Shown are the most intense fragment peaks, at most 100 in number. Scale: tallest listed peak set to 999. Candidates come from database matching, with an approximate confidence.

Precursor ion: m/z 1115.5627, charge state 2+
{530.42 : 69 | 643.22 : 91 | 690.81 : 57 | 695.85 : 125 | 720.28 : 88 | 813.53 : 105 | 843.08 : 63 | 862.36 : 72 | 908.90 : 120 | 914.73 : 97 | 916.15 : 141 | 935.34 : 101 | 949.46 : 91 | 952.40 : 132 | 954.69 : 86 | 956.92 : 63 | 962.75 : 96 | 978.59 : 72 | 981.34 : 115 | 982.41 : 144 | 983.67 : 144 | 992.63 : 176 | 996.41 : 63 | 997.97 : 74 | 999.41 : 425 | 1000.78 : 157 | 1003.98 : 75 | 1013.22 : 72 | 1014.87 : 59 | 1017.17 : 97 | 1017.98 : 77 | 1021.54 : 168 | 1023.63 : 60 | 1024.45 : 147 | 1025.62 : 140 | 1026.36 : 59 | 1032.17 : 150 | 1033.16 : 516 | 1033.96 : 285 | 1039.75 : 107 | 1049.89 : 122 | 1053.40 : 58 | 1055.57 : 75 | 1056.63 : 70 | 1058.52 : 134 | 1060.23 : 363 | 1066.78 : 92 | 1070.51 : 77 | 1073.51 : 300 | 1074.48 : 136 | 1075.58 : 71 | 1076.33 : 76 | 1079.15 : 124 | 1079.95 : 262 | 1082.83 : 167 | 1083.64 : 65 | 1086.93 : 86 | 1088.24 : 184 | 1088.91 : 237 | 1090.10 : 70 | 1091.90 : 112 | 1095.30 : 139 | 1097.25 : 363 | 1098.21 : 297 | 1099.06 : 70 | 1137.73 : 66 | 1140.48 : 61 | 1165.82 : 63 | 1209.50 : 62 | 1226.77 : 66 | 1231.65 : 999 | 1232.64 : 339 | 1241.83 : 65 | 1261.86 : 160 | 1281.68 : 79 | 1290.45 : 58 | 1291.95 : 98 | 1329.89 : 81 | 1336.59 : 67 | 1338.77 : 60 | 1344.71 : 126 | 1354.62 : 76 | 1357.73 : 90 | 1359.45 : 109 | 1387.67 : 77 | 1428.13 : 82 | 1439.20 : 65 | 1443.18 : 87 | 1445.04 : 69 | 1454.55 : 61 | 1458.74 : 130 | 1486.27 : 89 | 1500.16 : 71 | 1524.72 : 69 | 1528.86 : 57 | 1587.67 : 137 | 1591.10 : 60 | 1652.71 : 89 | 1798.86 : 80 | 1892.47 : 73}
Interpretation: N[Deamidated]EAVDLENIPIEEVFEQLK, medium
Matched peaks:
m/z 643.22: b6
m/z 981.34: b9-H2O
m/z 982.41: b9-NH3
m/z 999.41: b9
m/z 1021.54: y8
m/z 1209.50: b11
m/z 1231.65: y10
m/z 1232.64: y10 iso1
m/z 1338.77: b12
m/z 1344.71: y11
m/z 1458.74: y12
m/z 1587.67: y13
m/z 1798.86: y15-NH3

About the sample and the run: The proteins underwent trypsin digestion. MS2 fragmentation method: CID. Fragments were measured at unit resolution, so match them within 0.5 m/z.